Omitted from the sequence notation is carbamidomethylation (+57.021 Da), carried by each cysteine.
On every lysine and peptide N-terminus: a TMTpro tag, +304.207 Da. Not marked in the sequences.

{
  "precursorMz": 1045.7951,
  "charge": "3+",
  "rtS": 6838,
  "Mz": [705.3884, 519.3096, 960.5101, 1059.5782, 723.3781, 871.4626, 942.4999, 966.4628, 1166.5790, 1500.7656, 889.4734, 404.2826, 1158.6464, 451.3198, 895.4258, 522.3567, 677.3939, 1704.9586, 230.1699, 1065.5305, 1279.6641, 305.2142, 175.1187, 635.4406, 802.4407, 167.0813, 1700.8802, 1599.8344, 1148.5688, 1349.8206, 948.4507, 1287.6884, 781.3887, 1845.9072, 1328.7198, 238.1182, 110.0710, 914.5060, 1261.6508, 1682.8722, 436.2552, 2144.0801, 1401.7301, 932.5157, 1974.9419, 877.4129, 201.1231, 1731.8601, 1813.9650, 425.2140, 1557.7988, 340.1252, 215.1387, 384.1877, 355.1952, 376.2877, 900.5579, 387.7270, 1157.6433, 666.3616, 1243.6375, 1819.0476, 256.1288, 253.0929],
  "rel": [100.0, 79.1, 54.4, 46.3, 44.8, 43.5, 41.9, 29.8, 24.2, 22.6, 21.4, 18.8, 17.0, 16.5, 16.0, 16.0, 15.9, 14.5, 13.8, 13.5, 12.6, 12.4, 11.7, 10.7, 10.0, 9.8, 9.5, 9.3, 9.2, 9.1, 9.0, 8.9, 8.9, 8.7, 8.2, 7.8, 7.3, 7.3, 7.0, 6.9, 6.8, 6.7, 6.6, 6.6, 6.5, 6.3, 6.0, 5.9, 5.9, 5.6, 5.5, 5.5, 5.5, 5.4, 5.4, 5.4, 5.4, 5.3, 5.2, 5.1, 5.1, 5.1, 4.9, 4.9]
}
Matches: unassigned
Precursor neutral mass: 3134.363 Da

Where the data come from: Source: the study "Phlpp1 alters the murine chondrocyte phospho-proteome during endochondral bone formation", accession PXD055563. This sample is of Mus musculus origin. Sample details: material: chondrocytes; extract: total protein (unenriched); fraction: 05. Peptides were generated by digestion with trypsin. MS instrument: Orbitrap Fusion Lumos.